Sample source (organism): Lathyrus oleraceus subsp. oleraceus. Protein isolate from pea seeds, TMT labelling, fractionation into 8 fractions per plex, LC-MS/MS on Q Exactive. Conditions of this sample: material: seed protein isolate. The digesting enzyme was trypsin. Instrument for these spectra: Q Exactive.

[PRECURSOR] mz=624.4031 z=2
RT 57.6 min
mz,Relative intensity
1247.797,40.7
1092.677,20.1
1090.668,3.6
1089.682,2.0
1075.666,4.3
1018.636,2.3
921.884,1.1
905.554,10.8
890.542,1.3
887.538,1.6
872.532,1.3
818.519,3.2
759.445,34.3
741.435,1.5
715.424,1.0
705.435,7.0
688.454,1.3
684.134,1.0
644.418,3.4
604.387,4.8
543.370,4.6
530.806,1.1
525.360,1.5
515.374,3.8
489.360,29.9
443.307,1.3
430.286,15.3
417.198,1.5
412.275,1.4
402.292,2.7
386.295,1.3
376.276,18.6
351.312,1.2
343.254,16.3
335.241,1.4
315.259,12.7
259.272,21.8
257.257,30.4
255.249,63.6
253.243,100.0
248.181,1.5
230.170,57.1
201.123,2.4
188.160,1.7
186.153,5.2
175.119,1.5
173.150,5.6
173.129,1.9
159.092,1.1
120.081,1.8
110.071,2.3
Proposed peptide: [TMT6plex]-LSLTDLK[TMT6plex]
How sure: 0.50
Next best: [TMT6plex]-LSLTDIK[TMT6plex] (prob. 0.50)
These differ only by I and L, which have the same mass.
Measured neutral mass: 1246.792 Da
Assignments for the leading candidate:
376.28 y1
489.36 y2
604.39 y3
705.44 y4
818.52 y5
905.55 y6
343.25 b1
430.29 b2
543.37 b3
644.42 b4
759.45 b5
872.53 b6
887.54 y6-H2O
412.28 b2-H2O
525.36 b3-H2O
741.44 b5-H2O
315.26 a1
402.29 a2
515.37 a3
1247.80 precursor
417.20 int(SLTD)
230.17 cleaved tag